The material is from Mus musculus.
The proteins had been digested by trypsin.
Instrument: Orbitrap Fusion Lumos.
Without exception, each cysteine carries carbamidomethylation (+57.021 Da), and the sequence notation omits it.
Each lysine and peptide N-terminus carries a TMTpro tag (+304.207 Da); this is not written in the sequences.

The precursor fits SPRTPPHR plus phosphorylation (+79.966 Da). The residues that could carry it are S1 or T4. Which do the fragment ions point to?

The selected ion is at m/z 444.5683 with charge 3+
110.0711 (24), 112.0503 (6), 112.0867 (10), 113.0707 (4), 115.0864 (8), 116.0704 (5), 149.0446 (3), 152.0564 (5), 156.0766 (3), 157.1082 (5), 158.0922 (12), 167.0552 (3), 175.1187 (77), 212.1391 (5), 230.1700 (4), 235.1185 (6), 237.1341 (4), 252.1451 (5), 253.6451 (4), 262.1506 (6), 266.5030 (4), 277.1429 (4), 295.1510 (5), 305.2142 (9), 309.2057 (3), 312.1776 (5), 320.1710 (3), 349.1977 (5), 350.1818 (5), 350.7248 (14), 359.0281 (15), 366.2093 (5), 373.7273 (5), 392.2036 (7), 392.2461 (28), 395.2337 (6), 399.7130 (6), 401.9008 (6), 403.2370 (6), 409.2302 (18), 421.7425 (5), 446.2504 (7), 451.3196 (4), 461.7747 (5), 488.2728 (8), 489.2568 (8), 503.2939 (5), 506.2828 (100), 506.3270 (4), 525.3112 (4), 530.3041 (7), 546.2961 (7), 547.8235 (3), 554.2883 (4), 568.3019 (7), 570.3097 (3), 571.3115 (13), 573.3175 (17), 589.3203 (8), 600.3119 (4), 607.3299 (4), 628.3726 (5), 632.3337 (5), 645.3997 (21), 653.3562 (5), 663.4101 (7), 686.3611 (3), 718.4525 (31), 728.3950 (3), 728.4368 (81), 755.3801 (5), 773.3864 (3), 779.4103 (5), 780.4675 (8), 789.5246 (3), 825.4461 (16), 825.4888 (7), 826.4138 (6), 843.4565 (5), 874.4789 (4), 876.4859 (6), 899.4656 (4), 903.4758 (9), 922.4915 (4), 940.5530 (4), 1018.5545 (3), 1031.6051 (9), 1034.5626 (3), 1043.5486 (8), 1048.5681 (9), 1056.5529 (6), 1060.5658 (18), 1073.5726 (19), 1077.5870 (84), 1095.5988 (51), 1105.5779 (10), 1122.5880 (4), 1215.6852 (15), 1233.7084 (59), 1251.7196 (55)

The modification lies on T4, hence SPRT(ph)PPHR. Ion evidence (b1 at 392.2461 and b3 at 645.3997) fits T4, not S1.

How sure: 99%
Peaks accounted for:
H immonium: 110.0711
R-17 immonium: 112.0867
y1-18: 157.1082
y1-17: 158.0922
y1: 175.1187
y4^2: 253.6451
y2-17: 295.1510
tag ion: 305.2142
y2: 312.1776
y3-17: 392.2036
b1: 392.2461
y3: 409.2302
y7-98^2: 421.7425
b6-98^2: 461.7747
y4-18: 488.2728
y4-17: 489.2568
y4: 506.2828
b7-98^2: 530.3041
y5-98: 589.3203
b3-17: 628.3726
b3: 645.3997
b4-98: 728.4368
b5-98: 825.4888
b4: 826.4138